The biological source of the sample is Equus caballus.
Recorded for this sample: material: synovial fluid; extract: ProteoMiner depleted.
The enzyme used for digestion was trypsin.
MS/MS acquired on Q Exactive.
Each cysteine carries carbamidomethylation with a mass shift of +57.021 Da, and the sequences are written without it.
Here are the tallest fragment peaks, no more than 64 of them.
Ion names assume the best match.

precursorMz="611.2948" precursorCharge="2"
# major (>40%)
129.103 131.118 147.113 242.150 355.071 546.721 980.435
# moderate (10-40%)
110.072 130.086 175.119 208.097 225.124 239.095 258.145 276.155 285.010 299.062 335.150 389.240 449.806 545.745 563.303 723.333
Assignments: 129.103: y1-H2O, 130.086: y1-NH3, 147.113: y1, 225.124: b2-NH3, 242.150: b2, 258.145: y2-H2O, 276.155: y2, 389.240: y3, 545.745: y9-H2O 2+, 563.303: y5, 723.333: y6, 980.435: y8
Candidate: LQEQCSSLEK, very high
Modified residues: only the fixed ones; Formula: C49H84N14O20S; Calculated mass: 1220.5707 Da; Error: +3.6 ppm; Intensity explained: 48%; Cleavages seen: 6 of 9; Protein match: RUN and FYVE domain-containing protein 1 (RUFY1, A0A9L0SXY9); Taxon: Equus caballus; Observed mass: 1220.575 Da; Order taken from the database: L1-Q2, E3-Q4